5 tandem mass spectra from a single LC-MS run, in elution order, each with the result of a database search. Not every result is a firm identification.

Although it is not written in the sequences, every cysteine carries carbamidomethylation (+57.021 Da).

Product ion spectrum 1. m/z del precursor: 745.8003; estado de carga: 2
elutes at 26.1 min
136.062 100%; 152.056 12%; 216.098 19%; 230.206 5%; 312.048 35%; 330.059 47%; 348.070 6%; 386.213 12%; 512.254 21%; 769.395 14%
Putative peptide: TNSM(+15.99)SSSGLGS(+79.97)PNR
Posterior probability: 85%
Modified residues: oxidation on M4 and phosphorylation on S11 | Theoretical neutral mass: 1489.5868 Da | Share of listed intensity explained: 24% | Order not shown by the fragments: T1-N2, S3-S11, P12-R14
Matched peaks: b2+ (216.10), y3+ (386.21), y5-H3PO4+ (512.25), y8-H3PO4+ (769.40)

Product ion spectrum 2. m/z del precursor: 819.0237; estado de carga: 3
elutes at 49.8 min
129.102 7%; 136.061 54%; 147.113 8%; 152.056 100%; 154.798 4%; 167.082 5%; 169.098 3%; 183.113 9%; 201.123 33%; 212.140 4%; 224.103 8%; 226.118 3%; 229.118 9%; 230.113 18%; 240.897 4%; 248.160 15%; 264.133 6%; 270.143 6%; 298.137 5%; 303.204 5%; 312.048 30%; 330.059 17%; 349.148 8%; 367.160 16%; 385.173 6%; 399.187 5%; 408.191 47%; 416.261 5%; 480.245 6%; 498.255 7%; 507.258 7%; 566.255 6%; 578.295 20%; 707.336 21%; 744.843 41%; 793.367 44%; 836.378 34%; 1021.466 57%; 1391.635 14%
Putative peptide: KKDGSETAHAMMTCNLT(+79.97)HNTK
Posterior probability: 25%
Alternatives: KKDGSETAHAMMT(+79.97)CNLTHNTK (confidence 20%); KKDGS(+79.97)ETAHAMMTCNLTHNTK (confidence 5%)
Matched peaks, taking the likeliest candidate: b2++ (129.10), y1+ (147.11), y2+ (248.16), y6+ (793.37)

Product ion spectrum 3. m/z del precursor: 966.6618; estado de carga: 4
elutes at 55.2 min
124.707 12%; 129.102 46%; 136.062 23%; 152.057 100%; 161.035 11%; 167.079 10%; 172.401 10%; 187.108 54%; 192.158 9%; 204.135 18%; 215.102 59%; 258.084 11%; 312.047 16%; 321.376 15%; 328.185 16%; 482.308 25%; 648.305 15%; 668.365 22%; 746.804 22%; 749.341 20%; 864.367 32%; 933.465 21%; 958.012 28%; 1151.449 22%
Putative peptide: DVISNTSDVIGTCEAADVAQKVDEDS(+79.97)AEDTQSNDGK
Posterior probability: 25%
Alternatives: DVISNTS(+79.97)DVIGTCEAADVAQKVDEDSAEDTQSNDGK (confidence 15%); DVISNT(+79.97)SDVIGTCEAADVAQKVDEDSAEDTQSNDGK (confidence 10%); DVISNTSDVIGT(+79.97)CEAADVAQKVDEDSAEDTQSNDGK (confidence 5%)
Matched peaks, taking the likeliest candidate: y1-H2O+ (129.10), a2+ (187.11), y2+ (204.14), b2+ (215.10), b3+ (328.19), y7+ (749.34), y8+ (864.37), y21++ (1151.45)

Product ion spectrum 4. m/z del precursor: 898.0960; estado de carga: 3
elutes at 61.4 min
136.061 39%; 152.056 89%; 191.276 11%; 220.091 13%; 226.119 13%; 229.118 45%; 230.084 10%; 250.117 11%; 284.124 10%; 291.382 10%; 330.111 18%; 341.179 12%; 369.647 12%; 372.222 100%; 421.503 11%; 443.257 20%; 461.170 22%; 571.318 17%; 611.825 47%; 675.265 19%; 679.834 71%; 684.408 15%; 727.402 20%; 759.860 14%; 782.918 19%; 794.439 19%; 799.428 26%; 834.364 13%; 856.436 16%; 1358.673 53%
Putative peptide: VEVTS(+79.97)PNLDVSLPSM(+15.99)EVDIQAPGAK
Posterior probability: 70%
Alternatives: VEVT(+79.97)SPNLDVSLPSM(+15.99)EVDIQAPGAK (confidence 10%); VEVTSPNLDVS(+79.97)LPSM(+15.99)EVDIQAPGAK (confidence 5%)
Matched peaks, taking the likeliest candidate: int. APG (226.12), b2+ (229.12), y4+ (372.22), y5+ (443.26), int. PSM(+15.99)E (461.17), y6+ (571.32), b6-H2O+ (675.27), y13++ (679.83), y7+ (684.41), y8+ (799.43), y13+ (1358.67)

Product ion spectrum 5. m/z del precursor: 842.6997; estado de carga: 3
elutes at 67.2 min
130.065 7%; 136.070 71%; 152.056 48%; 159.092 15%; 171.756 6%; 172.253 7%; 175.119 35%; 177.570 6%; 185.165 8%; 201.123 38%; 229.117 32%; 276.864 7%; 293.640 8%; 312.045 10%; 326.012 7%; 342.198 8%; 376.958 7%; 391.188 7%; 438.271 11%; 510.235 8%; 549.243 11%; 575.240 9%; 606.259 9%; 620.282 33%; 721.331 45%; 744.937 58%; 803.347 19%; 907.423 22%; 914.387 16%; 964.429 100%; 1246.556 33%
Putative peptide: LVTS(+79.97)PCCIVTSTYGWTANMER
Posterior probability: 35%
Alternatives: LVTSPCCIVTS(+79.97)TYGWTANMER (confidence 20%); LVTSPCCIVTSTY(+79.97)GWTANMER (confidence 15%); LVTSPCCIVTST(+79.97)YGWTANMER (confidence 10%)
Matched peaks, taking the likeliest candidate: imm W (159.09), y1+ (175.12), a2+ (185.17), y4+ (549.24), y10-NH3++ (606.26), y5+ (620.28), y6+ (721.33), y8+ (964.43)

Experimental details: Taxonomy: Homo sapiens. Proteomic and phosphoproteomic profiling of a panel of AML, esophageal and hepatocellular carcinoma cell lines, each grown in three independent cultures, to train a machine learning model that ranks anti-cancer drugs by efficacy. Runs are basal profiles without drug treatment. Conditions of this sample: material: cancer cell line. The protease here was trypsin. Data acquired on Q Exactive Plus.